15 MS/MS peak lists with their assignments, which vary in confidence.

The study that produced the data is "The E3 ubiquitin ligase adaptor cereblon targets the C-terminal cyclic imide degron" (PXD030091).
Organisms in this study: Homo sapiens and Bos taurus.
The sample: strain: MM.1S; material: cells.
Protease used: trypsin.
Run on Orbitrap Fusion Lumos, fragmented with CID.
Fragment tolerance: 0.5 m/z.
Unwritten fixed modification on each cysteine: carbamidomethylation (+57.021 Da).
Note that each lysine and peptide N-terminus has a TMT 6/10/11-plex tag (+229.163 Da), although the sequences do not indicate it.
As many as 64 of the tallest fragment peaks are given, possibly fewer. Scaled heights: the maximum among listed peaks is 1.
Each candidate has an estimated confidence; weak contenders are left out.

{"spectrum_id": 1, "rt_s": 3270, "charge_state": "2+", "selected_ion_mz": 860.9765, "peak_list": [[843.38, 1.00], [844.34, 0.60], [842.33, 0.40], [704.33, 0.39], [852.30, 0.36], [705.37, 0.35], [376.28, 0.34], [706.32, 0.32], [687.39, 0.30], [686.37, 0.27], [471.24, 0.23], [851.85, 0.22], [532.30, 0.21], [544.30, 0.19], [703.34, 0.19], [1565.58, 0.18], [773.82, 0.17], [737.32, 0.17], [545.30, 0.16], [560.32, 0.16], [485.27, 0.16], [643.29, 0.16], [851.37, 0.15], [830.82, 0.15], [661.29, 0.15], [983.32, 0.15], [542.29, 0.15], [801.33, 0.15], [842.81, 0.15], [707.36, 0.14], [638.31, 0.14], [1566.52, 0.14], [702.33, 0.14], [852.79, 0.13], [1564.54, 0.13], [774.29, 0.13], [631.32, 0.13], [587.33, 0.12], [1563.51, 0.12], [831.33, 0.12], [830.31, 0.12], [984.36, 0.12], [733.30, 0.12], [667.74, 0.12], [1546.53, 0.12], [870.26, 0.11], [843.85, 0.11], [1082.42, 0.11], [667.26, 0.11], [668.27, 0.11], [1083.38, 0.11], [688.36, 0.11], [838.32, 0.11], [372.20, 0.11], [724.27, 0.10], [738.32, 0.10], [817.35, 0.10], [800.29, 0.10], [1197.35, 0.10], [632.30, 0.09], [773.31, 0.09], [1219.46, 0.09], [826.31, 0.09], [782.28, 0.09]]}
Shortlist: {"GNTSGSHIVNHLVR at M+1": "80%"}
Fragment ions: y5 (638.31), y6 (737.32), b6 (733.30), b7 (870.26), b8 (983.32), b9 (1082.42), b3-NH3 (485.27), precursor-H2O 2+ (851.37), y6 M+1 (738.32), b8 M+1 (984.36)

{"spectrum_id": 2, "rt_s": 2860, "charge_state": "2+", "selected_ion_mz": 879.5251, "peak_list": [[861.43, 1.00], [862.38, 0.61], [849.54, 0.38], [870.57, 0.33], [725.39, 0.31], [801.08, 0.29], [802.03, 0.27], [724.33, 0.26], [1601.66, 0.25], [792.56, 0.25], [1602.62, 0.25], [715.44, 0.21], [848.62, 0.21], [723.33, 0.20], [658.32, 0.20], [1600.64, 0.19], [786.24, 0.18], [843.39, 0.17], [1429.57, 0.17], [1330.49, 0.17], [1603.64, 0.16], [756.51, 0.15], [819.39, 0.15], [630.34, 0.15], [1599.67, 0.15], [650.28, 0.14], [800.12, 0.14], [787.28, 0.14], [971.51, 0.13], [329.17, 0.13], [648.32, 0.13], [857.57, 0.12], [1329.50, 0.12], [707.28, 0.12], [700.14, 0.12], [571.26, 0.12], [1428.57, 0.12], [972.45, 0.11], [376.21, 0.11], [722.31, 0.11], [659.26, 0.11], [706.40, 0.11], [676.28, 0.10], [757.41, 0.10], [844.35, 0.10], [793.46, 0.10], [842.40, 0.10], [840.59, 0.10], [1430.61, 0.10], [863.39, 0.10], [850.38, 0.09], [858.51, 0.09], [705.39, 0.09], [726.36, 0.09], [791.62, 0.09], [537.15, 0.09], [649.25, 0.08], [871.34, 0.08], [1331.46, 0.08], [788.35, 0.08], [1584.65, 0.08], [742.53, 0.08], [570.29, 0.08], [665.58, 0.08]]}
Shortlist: {"VVGKEQGQNLAR at M+1": "85%"}
Share of listed intensity explained: 12%
Fragment ions: y6 (658.32), y7 (786.24), y10 (1329.50), y10 2+ (665.58), y11 (1428.57), b1 (329.17), b4 (842.40), b5 (971.51), b9 2+ (700.14), y6 M+1 (659.26)

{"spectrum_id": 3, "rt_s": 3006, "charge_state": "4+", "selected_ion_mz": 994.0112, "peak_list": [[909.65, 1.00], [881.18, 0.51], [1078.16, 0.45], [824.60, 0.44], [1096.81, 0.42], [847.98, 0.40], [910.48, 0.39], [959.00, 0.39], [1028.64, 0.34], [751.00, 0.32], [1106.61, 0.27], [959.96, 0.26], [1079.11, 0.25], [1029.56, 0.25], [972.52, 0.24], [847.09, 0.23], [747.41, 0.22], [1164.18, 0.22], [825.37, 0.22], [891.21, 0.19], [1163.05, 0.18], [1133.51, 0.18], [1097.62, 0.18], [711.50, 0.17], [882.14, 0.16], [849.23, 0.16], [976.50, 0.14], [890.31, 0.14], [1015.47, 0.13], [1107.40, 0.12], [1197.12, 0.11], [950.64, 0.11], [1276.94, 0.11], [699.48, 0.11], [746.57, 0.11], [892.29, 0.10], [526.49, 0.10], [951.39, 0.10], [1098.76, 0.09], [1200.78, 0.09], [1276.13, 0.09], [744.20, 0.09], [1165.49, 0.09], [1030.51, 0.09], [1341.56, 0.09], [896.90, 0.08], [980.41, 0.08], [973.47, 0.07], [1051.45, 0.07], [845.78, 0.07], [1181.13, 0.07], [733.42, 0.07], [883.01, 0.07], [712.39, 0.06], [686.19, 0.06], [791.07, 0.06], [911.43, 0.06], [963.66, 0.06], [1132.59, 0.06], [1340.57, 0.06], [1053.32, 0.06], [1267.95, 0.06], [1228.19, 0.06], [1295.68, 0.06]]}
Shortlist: {"FQSSAVMALQEASEAYLVGLFEDTNLCAIHAK at M+1": "90%"}
Share of listed intensity explained: 44%
Fragment ions: y11 2+ (751.00), y12 2+ (824.60), y13 2+ (881.18), y14 2+ (909.65), y15 2+ (959.00), y16 2+ (1015.47), y17 2+ (1096.81), y18 2+ (1132.59), y19 2+ (1197.12), y21 2+ (1276.13), y22 2+ (1340.57), b7 (980.41), b8 (1051.45), b17 2+ (1028.64), b18 2+ (1078.16), b19 2+ (1106.61), b20 2+ (1163.05), b5-NH3 (733.42)

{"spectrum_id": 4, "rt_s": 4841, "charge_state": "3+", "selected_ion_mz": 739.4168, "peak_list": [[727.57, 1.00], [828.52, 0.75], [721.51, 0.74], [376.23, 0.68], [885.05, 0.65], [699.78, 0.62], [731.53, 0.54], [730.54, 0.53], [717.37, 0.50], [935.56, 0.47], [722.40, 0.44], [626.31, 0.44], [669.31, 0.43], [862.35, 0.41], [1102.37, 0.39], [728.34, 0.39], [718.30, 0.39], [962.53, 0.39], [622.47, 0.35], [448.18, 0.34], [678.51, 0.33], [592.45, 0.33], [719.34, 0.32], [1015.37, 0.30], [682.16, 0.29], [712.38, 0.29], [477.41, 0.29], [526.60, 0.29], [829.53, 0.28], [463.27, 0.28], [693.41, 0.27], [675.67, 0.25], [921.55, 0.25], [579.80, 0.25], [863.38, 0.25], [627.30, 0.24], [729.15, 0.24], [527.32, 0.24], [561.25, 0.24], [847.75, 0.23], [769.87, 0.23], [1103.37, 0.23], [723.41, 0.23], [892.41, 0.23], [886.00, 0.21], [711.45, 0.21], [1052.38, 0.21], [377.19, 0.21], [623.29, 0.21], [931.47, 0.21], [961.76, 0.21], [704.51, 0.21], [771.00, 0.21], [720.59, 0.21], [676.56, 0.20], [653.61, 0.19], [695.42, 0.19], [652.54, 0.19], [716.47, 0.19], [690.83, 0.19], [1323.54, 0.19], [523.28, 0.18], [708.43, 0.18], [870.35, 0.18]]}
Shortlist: not identified

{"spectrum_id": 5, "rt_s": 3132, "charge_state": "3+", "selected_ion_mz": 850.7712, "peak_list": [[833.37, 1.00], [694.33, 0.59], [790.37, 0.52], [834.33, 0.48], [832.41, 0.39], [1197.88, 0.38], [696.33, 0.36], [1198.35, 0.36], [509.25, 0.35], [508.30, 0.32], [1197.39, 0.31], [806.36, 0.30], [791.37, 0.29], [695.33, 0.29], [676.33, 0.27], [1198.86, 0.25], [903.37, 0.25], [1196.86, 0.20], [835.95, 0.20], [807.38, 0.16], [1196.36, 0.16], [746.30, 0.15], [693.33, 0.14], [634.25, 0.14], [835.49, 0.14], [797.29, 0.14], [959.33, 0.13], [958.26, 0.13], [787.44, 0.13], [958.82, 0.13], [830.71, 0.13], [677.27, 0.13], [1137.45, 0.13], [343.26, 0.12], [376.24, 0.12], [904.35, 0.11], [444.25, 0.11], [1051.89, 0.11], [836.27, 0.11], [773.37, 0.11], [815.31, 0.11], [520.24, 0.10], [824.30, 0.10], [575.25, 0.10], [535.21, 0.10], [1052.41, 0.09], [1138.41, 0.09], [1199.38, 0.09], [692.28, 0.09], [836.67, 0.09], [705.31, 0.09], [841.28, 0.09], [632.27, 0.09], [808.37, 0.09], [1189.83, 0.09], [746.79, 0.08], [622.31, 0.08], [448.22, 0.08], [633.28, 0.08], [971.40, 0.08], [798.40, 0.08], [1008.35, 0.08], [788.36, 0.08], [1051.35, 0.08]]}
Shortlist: {"SMSVYCTPTRPHPTGQGSK at M+1": "90%"}
Share of listed intensity explained: 21%
Fragment ions: y1 (376.24), y3 (520.24), y5 (705.31), y6 (806.36), y7 (903.37), y17 2+ (1051.35), b2 (448.22), b3 (535.21), b4 (634.25), b5 (797.29), b12 2+ (824.30), b17 3+ (696.33), y12 2+ or b11-H2O 2+ (746.30), y9 or b8-H2O (1137.45), b5 M+1 (798.40), y6 M+1 (807.38), y7 M+1 (904.35)

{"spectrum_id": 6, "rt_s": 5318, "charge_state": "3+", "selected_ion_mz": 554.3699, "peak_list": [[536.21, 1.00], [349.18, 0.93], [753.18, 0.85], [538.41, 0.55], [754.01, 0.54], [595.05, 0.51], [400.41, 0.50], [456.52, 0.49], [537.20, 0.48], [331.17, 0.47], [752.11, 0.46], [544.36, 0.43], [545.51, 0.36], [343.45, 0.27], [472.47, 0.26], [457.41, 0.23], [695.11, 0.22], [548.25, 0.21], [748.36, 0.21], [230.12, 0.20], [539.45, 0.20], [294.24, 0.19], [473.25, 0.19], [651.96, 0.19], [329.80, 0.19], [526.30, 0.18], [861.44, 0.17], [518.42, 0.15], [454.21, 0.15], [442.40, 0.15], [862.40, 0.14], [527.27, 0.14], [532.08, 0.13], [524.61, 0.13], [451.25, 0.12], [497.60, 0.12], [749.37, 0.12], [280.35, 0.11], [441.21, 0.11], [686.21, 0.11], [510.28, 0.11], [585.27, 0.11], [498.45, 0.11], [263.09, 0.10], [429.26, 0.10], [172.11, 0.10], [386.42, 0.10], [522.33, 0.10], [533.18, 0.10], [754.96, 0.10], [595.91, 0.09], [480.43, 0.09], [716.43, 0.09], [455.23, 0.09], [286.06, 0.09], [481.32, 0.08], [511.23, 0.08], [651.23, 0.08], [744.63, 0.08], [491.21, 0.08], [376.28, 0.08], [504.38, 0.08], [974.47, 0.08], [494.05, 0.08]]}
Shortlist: {"KVLLYLLSPR at M+1": "99%"}
Share of listed intensity explained: 23%
Fragment ions: y4 (472.47), y5 (585.27), y6 (748.36), y7 (861.44), y8 (974.47), b1 2+ (294.24), b3 2+ (400.41), b5 2+ (538.41), b6 2+ (595.05), b8 2+ (695.11), y4-H2O (454.21), precursor-H2O 3+ (548.25), y6 M+1 (749.37)

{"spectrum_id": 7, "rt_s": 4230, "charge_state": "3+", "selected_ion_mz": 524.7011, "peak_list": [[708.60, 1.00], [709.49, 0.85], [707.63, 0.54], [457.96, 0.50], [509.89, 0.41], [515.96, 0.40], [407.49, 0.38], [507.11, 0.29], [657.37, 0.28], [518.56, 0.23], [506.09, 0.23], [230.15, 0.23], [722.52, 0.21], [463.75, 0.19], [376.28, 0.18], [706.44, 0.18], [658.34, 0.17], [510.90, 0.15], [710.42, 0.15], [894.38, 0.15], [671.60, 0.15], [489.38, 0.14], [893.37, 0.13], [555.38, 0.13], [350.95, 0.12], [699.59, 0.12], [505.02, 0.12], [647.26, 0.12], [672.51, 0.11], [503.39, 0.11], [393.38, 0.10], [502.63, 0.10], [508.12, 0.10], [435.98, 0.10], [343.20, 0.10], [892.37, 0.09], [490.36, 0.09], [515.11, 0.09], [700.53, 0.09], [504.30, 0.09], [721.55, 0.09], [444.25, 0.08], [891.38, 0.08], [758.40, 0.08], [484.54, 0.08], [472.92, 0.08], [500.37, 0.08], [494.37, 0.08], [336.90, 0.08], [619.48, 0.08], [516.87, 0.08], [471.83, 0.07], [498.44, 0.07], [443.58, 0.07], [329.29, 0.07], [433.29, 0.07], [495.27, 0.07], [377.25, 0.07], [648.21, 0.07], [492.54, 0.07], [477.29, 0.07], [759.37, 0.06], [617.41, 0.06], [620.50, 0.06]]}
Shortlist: {"IKLIRNK": "40%", "KILTPALK at M+1": "35%"}
More than one sequence is compatible with the scan.
Fragment ions under the best match: y1 (376.28), b1 (343.20), b2 2+ (350.95), b3 2+ (407.49), b4 2+ (463.75)

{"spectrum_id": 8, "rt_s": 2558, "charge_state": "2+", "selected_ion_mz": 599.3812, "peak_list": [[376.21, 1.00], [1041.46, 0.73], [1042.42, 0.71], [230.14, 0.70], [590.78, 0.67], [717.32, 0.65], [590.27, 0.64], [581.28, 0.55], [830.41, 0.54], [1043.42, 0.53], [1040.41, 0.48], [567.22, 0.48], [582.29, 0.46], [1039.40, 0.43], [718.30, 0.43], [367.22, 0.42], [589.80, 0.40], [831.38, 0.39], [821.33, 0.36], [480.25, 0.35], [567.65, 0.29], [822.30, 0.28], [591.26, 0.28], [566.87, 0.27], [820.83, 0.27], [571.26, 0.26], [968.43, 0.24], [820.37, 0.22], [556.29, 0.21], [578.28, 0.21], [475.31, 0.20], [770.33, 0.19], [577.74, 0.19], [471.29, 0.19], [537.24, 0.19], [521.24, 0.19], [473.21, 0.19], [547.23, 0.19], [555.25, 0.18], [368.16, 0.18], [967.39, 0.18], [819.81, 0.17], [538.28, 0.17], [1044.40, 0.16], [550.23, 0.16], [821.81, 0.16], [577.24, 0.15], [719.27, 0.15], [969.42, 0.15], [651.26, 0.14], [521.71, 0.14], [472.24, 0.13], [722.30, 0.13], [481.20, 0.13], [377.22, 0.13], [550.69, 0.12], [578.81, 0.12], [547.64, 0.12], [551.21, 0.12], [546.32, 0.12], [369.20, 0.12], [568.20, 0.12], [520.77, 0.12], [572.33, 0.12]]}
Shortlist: {"HLGNAVK at M+1": "99%"}
Share of listed intensity explained: 29%
Fragment ions: y1 (376.21), y2 (475.31), y3 (546.32), y5 (717.32), y6 (830.41), b1 (367.22), b2 (480.25), b3 (537.24), b4 (651.26), b5 (722.30), b6 (821.33), precursor-H2O 2+ (589.80), precursor-NH3 2+ (590.78), y1 M+1 (377.22), b2 M+1 (481.20)

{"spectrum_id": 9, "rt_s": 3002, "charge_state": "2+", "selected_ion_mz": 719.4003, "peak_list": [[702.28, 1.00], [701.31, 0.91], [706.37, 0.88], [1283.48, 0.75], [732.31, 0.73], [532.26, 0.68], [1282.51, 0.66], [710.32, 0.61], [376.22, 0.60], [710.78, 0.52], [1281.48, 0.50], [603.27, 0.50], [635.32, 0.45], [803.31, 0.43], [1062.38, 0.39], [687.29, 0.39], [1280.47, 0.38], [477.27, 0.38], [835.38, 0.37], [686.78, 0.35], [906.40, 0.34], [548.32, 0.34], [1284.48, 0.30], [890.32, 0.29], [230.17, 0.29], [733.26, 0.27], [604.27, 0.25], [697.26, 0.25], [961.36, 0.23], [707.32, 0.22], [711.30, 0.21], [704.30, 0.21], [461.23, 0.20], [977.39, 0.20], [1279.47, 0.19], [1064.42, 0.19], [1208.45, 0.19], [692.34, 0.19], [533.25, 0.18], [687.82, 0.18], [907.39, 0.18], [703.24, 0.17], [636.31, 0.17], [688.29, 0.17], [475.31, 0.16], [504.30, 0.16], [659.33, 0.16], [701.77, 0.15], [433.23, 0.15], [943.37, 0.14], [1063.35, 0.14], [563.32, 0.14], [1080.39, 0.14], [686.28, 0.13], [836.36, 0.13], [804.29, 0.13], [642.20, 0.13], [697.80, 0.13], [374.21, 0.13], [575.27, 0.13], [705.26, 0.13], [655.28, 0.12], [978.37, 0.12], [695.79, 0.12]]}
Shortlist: {"GSSAAEASATK": "99%"}
Share of listed intensity explained: 54%; Peptide ends: one end was not made by the enzyme
Fragment ions: y1 (376.22), y2 (477.27), y3 (548.32), y4 (635.32), y5 (706.37), y6 (835.38), y7 (906.40), y8 (977.39), y9 (1064.42), b2 (374.21), b3 (461.23), b4 (532.26), b5 (603.27), b6 (732.31), b7 (803.31), b8 (890.32), b9 (961.36), b10 (1062.38), b9-H2O (943.37), a3 (433.23), a4 (504.30), a5 (575.27), a6 (704.30), precursor-H2O 2+ (710.32), b4 M+1 (533.25), b5 M+1 (604.27), y4 M+1 (636.31), y5 M+1 (707.32), b6 M+1 (733.26), b7 M+1 (804.29), y6 M+1 (836.36), y7 M+1 (907.39), y8 M+1 (978.37), b10 M+1 (1063.35)

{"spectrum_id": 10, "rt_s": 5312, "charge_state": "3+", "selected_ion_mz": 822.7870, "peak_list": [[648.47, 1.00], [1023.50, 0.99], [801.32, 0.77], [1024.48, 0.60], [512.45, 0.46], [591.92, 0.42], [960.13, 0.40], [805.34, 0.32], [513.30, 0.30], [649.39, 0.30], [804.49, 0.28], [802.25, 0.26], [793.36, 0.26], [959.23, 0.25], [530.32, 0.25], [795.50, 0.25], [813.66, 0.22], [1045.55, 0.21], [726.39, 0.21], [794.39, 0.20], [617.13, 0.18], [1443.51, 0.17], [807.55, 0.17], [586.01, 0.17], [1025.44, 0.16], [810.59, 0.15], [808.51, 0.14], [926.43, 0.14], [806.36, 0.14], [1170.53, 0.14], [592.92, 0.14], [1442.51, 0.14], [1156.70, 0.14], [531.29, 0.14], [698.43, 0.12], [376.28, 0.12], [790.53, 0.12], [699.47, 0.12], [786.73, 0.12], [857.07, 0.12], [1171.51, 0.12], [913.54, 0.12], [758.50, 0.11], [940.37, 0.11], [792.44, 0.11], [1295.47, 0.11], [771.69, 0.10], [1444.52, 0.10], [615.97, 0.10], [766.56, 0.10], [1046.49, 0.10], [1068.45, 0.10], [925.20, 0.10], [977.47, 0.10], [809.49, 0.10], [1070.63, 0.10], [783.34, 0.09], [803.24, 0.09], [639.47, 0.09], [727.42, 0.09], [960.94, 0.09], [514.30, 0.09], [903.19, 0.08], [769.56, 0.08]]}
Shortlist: {"LMATM[Oxidation]FQNLFPSINVHK at M+1": "75%", "LM[Oxidation]ATMFQNLFPSINVHK at M+1": "20%"}
These differ only in where the modification sits.
Fragment ions under the best match: y1 (376.28), y4 (726.39), y6 (926.43), y7 (1023.50), y7 2+ (512.45), y8 (1170.53), y8 2+ (586.01), b5 (793.36), b6 (940.37), b7 (1068.45), b8 2+ (591.92), b9 (1295.47), b9 2+ (648.47), b10 (1442.51), b15 2+ (977.47), b16 2+ (1045.55), b9-H2O 2+ (639.47), y4 M+1 (727.42), y7 M+1 (1024.48), y8 M+1 (1171.51)

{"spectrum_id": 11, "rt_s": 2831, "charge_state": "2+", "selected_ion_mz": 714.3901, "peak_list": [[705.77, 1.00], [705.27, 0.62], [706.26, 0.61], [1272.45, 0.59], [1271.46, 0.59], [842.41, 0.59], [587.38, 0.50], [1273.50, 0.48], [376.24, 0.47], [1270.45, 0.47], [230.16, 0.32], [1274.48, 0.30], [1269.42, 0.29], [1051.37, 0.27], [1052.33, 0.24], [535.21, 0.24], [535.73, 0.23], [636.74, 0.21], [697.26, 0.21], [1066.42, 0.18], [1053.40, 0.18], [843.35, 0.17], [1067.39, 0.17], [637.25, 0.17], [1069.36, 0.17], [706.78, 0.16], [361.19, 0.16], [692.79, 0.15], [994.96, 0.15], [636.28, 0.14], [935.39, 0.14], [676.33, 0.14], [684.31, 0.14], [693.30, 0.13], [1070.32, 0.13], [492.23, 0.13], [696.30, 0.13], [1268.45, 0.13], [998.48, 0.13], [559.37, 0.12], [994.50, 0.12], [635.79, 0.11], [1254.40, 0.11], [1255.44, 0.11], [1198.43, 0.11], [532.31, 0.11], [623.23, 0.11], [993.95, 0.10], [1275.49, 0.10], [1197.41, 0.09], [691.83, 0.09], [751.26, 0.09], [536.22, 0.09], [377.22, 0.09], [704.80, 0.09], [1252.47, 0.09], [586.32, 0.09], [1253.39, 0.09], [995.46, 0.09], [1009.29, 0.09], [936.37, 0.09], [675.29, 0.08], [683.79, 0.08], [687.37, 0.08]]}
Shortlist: {"MMMQSGRK at M+1": "75%"}
Fragment ions: y1 (376.24), y2 (532.31), y4 (676.33), y6 (935.39), y7 (1066.42), b1 (361.19), b2 (492.23), b3 (623.23), b4 (751.26), b7 (1051.37), precursor-H2O 2+ (705.27), precursor-NH3 2+ (705.77), y1 M+1 (377.22), y6 M+1 (936.37)

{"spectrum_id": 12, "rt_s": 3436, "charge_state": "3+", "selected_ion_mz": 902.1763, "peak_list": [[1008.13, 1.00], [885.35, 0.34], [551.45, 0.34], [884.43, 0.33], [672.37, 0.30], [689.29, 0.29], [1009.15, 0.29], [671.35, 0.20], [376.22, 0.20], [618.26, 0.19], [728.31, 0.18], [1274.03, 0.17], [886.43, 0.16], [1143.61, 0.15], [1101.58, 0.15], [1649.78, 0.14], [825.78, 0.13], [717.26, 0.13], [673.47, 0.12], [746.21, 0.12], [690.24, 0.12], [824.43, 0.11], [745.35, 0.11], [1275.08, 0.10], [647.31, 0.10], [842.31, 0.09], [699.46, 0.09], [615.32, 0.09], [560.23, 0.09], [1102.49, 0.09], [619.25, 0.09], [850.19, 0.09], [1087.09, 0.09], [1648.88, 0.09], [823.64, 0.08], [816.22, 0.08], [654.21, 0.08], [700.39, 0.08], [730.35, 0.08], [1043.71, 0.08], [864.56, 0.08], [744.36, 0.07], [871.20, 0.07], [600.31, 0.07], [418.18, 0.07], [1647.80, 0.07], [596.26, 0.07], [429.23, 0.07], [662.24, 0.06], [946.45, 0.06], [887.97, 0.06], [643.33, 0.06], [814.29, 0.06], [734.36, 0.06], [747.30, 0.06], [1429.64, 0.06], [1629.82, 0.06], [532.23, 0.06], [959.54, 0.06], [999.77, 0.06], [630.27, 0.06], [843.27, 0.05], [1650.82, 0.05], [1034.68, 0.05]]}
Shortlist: {"TSLSAPPNSSSTENPKTVAK at M+1": "90%"}
Share of listed intensity explained: 43%
Fragment ions: y1 (376.22), y4 (647.31), y6 (1101.58), y6 2+ (551.45), y14 2+ (959.54), y15 2+ (1008.13), y16 2+ (1043.71), y17 2+ (1087.09), y18 2+ (1143.61), b2 (418.18), b4 (618.26), b5 (689.29), b13 2+ (745.35), b15 2+ (850.19), y2-H2O (429.23), y16-H2O 2+ (1034.68), b4-H2O (600.31), b12-H2O 2+ or b5-H2O (671.35), b4 M+1 (619.25), b5 M+1 (690.24), y6 M+1 (1102.49)

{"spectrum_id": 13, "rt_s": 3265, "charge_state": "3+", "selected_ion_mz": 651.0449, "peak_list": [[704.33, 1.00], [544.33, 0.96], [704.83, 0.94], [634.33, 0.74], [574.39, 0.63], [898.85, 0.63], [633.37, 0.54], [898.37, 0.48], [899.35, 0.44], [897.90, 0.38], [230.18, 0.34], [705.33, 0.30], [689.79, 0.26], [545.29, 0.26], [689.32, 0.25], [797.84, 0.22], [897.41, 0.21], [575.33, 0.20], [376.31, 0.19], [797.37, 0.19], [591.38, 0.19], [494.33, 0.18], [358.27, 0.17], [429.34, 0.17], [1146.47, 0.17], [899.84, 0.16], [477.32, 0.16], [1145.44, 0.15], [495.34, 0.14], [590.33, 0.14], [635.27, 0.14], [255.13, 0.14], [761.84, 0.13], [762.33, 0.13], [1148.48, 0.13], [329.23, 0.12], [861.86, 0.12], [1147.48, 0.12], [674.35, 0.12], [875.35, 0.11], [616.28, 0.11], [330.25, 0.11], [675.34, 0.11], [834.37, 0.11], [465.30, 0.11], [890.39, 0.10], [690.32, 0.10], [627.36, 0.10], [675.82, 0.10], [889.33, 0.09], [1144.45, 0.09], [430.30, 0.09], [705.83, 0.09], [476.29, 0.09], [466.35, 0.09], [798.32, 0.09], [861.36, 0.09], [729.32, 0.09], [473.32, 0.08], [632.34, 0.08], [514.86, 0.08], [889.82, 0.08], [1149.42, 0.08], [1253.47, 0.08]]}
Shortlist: {"QAN[Deamidated]GGAYQKPTK": "98%"}
Share of listed intensity explained: 31%
Fragment ions: y1 (376.31), y2 (477.32), y3 (574.39), y8 2+ (675.82), y9 2+ (704.33), y10 2+ (761.84), y11 2+ (797.37), b1 (358.27), b2 (429.34), b3 (544.33), b6 (729.32), b9 2+ (689.32), b3 M+1 (545.29), y3 M+1 (575.33)

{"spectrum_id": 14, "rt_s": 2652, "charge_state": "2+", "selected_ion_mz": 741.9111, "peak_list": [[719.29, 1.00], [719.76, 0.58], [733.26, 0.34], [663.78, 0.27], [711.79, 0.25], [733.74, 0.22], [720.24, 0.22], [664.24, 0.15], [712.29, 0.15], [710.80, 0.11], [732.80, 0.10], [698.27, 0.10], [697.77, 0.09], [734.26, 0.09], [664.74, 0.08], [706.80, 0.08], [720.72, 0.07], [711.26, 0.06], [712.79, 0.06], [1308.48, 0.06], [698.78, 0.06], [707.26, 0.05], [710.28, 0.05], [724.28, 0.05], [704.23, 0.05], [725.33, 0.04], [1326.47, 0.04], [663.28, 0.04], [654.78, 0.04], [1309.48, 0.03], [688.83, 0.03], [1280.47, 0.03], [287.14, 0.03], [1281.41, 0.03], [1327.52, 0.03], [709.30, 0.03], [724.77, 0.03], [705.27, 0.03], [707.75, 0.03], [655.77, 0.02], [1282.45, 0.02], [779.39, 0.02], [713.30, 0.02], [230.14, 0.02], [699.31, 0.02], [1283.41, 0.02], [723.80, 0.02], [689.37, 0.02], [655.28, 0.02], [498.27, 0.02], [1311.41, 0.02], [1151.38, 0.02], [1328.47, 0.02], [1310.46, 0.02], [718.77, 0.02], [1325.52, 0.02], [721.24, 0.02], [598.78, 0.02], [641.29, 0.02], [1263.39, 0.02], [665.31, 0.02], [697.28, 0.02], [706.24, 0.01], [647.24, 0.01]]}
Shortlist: {"GPGGPR[Dimethyl]GGLGGGMR": "40%"}
Fragment ions: y8 (704.23), b1 (287.14), b4 (498.27), b6 (779.39), precursor-H2O 2+ (733.26), precursor-NH3 2+ (733.74), y8 M+1 (705.27)

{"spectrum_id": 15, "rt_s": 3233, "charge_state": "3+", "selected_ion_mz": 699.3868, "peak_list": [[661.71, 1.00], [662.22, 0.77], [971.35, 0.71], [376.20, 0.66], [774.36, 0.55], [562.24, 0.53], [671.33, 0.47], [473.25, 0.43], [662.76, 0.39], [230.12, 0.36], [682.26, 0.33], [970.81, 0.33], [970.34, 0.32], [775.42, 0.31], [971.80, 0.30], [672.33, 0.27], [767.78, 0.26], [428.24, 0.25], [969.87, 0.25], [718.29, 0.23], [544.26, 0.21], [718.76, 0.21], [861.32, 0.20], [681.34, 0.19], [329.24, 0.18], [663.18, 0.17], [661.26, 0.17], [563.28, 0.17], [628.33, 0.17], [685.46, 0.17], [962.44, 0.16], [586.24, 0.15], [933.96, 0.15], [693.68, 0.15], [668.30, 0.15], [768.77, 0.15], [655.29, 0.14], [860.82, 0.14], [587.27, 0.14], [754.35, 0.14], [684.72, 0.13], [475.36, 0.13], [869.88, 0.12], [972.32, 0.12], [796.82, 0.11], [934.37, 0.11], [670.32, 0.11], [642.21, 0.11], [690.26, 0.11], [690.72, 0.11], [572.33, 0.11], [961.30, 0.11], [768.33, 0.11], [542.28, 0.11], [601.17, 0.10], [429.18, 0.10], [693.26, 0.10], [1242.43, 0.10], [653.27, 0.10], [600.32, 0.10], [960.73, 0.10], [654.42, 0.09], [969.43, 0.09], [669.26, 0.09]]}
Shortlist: {"TEEKTCDLVGEK": "80%"}
Fragment ions: y1 (376.20), y3 (562.24), y4 (661.26), y5 (774.36), y9 2+ (754.35), b7 2+ (661.71), b8 2+ (718.29), b9 2+ (767.78), b10 2+ (796.82), b11 2+ (861.32), y3-H2O (544.26), precursor-H2O 3+ (693.68), y3 M+1 (563.28), y5 M+1 (775.42)